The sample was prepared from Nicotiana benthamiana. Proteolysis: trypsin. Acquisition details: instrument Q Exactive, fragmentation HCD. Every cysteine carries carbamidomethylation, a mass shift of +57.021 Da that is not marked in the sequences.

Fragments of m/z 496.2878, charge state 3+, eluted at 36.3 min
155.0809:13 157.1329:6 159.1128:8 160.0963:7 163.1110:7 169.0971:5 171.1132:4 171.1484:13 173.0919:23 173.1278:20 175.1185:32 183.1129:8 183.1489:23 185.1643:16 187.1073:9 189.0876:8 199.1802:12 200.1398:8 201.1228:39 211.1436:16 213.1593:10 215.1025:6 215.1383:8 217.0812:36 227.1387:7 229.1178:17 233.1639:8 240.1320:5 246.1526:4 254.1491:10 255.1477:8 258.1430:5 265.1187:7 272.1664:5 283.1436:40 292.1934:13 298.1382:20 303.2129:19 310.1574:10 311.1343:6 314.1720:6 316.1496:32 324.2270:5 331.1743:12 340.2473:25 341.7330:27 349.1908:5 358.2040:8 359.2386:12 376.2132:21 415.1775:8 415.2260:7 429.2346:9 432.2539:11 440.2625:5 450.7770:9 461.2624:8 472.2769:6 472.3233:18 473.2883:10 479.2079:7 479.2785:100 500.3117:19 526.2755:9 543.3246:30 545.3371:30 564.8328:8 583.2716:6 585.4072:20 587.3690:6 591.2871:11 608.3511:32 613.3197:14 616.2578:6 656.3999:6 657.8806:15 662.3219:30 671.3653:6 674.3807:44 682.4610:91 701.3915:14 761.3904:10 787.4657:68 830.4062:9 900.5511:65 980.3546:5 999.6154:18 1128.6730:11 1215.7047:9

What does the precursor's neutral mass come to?
That works out to 1485.842 Da: (m/z − 1.00728) × 3.

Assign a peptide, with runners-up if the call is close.
ATVSEVLLELEKR [high, 99%]

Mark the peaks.
155.0809 [b2-H2O], 173.0919 [b2], 175.1185 [y1], 254.1491 [b3-H2O], 298.1382 [int. VSE-H2O], 303.2129 [y2], 316.1496 [int. VSE], 415.2260 [y3-NH3], 429.2346 [int. SEVL], 432.2539 [y3], 450.7770 [y7++], 500.3117 [y8++], 545.3371 [y4], 564.8328 [y9++], 608.3511 [y10++], 657.8806 [y11++], 674.3807 [y5], 787.4657 [y6], 900.5511 [y7], 999.6154 [y8], 1128.6730 [y9], 1215.7047 [y10]

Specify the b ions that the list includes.
b2.

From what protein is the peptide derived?
Uncharacterized protein LOC104210986 isoform X1 (LOC104210986, A0A1U7UVP7, Nicotiana sylvestris), residues 162 to 174 (shared; other genes: 1).